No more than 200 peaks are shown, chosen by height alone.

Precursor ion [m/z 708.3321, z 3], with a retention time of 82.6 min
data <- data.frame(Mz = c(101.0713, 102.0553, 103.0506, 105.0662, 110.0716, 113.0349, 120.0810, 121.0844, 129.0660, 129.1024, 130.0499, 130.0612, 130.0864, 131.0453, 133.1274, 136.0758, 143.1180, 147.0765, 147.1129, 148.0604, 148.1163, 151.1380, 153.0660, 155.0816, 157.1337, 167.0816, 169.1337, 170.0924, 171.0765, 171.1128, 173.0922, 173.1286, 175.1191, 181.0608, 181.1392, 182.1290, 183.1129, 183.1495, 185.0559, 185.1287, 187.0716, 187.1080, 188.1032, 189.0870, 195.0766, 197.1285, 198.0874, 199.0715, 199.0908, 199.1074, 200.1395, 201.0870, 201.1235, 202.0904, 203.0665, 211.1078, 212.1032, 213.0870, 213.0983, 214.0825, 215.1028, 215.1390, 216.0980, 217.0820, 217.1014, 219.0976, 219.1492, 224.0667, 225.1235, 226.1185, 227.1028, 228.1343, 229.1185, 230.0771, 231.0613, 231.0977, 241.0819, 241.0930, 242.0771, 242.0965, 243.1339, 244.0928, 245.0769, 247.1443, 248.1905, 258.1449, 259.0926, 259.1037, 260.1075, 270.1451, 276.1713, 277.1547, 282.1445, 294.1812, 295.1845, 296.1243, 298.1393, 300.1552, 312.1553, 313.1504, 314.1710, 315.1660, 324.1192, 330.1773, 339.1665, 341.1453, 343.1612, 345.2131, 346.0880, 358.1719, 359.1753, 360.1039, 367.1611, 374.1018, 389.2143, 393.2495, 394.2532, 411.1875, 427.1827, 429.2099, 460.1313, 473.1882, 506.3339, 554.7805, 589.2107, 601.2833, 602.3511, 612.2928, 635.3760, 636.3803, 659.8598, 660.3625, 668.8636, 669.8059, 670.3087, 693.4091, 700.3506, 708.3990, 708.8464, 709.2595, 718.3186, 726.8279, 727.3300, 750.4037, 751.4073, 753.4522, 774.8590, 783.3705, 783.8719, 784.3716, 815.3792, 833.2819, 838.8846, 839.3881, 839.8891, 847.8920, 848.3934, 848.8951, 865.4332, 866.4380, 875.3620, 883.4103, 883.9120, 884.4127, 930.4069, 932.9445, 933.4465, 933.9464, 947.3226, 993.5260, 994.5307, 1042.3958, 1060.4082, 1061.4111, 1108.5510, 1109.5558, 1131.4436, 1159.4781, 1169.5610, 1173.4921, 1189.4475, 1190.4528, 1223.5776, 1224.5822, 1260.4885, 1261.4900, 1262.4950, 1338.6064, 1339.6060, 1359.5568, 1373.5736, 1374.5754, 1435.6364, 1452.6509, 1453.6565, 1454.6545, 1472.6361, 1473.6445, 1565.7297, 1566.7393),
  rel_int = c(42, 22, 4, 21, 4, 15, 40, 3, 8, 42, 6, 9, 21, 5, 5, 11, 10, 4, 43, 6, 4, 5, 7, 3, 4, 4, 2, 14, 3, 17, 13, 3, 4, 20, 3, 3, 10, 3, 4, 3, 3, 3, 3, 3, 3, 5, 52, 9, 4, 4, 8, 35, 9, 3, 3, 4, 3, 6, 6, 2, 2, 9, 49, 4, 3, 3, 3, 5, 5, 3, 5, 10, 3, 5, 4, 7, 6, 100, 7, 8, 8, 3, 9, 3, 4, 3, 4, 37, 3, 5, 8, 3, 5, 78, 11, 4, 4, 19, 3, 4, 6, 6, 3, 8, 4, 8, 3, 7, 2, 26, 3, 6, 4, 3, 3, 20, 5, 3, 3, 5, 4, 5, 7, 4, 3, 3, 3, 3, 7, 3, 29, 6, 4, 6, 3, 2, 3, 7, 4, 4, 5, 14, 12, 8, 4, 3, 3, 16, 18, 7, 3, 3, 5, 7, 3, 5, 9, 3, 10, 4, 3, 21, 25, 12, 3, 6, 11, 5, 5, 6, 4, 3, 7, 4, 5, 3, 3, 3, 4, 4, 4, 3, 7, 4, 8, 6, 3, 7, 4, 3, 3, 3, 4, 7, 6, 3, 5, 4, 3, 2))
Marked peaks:
241.0930: b2-H2O
294.1812: y2
147.1129: y1
129.1024: y1-H2O
101.0713: Q immonium
120.0810: F immonium
259.1037: b2
201.0870: internal AE
358.1719: b3
883.9120: y15²⁺ M+1
102.0553: E immonium
130.0864: y1-NH3
883.4103: y15²⁺
393.2495: y3
300.1552: internal VAE
783.8719: y13²⁺ M+1
171.1128: internal VA
783.3705: y13²⁺
726.8279: y12²⁺
173.0922: internal AE-CO
727.3300: y12²⁺ M+1
884.4127: y15²⁺ M+2
933.4465: y16²⁺ M+1
295.1845: y2 M+1
228.1343: internal QV
143.1180: internal VA-CO
865.4332: y7
215.1390: internal EL-CO
245.0769: internal DE
848.3934: y14²⁺ M+1
242.0965: b2-H2O M+1
200.1395: internal QV-CO
276.1713: y2-H2O
330.1773: a3
750.4037: y6
341.1453: b3-NH3
243.1339: internal EL
506.3339: y4
1338.6064: y11
242.0771: b2-NH3
839.3881: y14-H2O²⁺ M+1
635.3760: y5
1223.5776: y10
784.3716: y13²⁺ M+2
1452.6509: y12
1453.6565: y12 M+1
993.5260: y8
669.8059: y11²⁺
932.9445: y16²⁺
360.1039: internal DDE
314.1710: internal AEL
838.8846: y14-H2O²⁺
197.1285: y3²⁺
847.8920: y14²⁺
230.0771: internal ND
1108.5510: y9
718.3186: y12-NH3²⁺
282.1445: internal VAE-H2O
473.1882: internal DDEI
131.0453: b1
933.9464: y16²⁺ M+2
394.2532: y3 M+1
225.1235: internal EL-H2O
429.2099: b4
994.5307: y8 M+1
217.0820: internal DE-CO
1224.5822: y10 M+1
866.4380: y7 M+1
1339.6060: y11 M+1
148.1163: y1 M+1
103.0506: a1
460.1313: internal NDDD
554.7805: y9²⁺
751.4073: y6 M+1
231.0613: internal DD
1373.5736: b12
848.8951: y14²⁺ M+2
219.1492: internal VF-CO
670.3087: y11²⁺ M+1
202.0904: internal AE M+1
774.8590: y13-NH3²⁺
121.0844: F immonium M+1
1109.5558: y9 M+1
343.1612: internal LND
359.1753: b3 M+1
1374.5754: b12 M+1
1454.6545: y12 M+2
839.8891: y14-H2O²⁺ M+2
277.1547: y2-NH3
247.1443: internal VF
612.2928: y10²⁺
260.1075: b2 M+1
636.3803: y5 M+1
1565.7297: y13
203.0665: internal DD-CO
346.0880: internal DDD
1566.7393: y13 M+1
Possible sequences: {"(carb)-SQVAELNDDDKDDEIVFK": "secure"}
PTMs: carbamylation on the N-terminus | Molecular formula: C89H139N23O37 | Theoretical neutral mass: 2121.9702 Da | Bond coverage: 17 of 17 | From protein: MKI67 FHA domain-interacting nucleolar phosphoprotein (NIFK, Q9BYG3) | Organism: Homo sapiens | Observed mass: 2121.974 Da

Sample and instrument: The origin of the sample is Homo sapiens. Recorded for this sample: material: T lymphocyte nuclei; extract: TiO2 phosphopeptide enrichment; silac mix: resting vs IL-2 stimulated 5 min. The protein sample was treated with trypsin for digestion. Which fragmentation method? HCD.